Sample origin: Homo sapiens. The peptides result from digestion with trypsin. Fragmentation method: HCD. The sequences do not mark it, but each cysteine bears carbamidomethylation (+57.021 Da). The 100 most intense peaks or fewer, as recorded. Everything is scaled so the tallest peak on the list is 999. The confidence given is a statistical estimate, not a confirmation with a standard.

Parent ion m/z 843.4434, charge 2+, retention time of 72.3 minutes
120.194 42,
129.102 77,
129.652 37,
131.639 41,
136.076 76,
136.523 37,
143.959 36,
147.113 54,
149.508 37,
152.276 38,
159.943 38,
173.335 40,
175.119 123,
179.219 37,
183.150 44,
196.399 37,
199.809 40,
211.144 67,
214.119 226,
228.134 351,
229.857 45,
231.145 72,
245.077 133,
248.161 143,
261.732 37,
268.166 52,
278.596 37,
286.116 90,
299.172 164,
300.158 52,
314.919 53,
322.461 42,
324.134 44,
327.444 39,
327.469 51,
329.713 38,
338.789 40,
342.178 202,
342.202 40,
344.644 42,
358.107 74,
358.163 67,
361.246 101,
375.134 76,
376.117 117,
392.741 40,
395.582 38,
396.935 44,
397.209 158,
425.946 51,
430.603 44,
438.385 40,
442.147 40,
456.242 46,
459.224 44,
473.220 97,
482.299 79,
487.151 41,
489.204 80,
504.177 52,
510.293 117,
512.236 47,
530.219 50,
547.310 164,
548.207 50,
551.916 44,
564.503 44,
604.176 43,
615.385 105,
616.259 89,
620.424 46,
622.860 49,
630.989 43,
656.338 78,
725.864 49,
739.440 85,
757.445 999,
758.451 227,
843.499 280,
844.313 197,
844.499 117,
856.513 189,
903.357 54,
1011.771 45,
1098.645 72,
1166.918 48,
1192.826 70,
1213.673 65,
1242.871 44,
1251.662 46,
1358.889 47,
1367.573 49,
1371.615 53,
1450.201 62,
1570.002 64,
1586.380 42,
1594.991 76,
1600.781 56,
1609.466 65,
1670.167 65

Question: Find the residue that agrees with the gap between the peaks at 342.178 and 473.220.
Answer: The step is 131.042; methionine (M) has residue mass 131.040 and matches it.

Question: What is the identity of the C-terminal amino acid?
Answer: Lysine, written K.

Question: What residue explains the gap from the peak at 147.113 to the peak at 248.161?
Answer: The gap comes to 101.048. The residue that fits is threonine (T), residue mass 101.048.

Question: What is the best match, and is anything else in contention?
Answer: {"[Carbamyl]-AVQMDELVPLGELTK": "very strong"}

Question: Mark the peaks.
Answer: 757.445 y7 | 758.451 y7 iso1 | 214.119 b2 | 342.178 b3 | 856.513 y8 | 547.310 y5 | 397.209 internal-PLGE | 248.161 y2 | 510.293 internal-PLGEL | 376.117 internal-MDE | 361.246 y3 | 473.220 b4 | 739.440 y7-H2O | 489.204 internal-MDEL | 129.102 y1-H2O | 375.134 internal-QMD | 358.107 internal-MDE-H2O | 1098.645 y10 | 358.163 internal-DEL | 1213.673 y11 | 147.113 y1 | 268.166 internal-PLG | 300.158 internal-LGE | 504.177 internal-QMDE | 342.202 internal-ELV

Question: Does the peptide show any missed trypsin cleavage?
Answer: Missed cleavages: none.

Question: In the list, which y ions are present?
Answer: y1, y2, y3, y5, y7, y8, y10 and y11.